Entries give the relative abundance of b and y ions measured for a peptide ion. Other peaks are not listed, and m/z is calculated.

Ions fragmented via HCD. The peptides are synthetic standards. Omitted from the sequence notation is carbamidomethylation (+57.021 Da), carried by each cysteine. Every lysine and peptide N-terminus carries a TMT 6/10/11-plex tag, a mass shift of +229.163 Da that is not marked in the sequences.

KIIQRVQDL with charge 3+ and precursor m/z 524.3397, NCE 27
132.102 33 y1
247.129 50 y2
294.218 75 b1²⁺
350.760 75 b2²⁺
407.302 100 b3²⁺
471.331 25 b4²⁺
549.382 25 b5²⁺
598.916 17 b6²⁺
662.945 17 b7²⁺
758.416 33 y6
871.500 33 y7
984.584 17 y8

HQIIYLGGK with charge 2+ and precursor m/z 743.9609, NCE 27
367.229 100 b1
376.276 75 y1
433.297 37 y2
490.319 84 y3
495.288 83 b2
603.403 48 y4
608.372 84 b3
721.456 62 b4
766.466 83 y5
879.550 54 y6
884.519 35 b5
992.634 44 y7
997.603 30 b6
1120.693 47 y8

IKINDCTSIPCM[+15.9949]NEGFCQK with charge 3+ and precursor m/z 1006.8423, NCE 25
376.276 7 y1
521.837 20 b5²⁺
664.365 7 y3
695.892 33 b8²⁺
752.434 100 b9²⁺
758.333 93 y10²⁺
868.455 13 y5
954.493 7 b12²⁺
1111.540 7 y7
1390.776 7 b8
1503.860 33 b9
1515.659 40 y10

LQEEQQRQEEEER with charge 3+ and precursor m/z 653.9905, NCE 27
175.119 31 y1
304.162 100 y2
343.254 8 b1
433.204 13 y3
471.313 3 b2
552.257 2 y8²⁺
562.247 8 y4
571.312 11 b7²⁺
600.355 14 b3
616.287 26 y9²⁺
680.808 25 y10²⁺
691.289 2 y5
699.862 12 b9²⁺
729.398 13 b4
764.384 14 b10²⁺
809.359 3 y12²⁺
819.348 3 y6
828.905 67 b11²⁺
857.457 1 b5
893.426 24 b12²⁺

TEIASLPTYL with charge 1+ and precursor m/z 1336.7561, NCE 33
295.165 3 y2
331.218 6 b1
460.260 32 b2
493.266 8 y4
573.345 30 b3
606.350 2 y5
644.382 44 b4
731.414 100 b5
844.498 45 b6
941.551 2 b7
1042.598 4 b8
1205.661 2 b9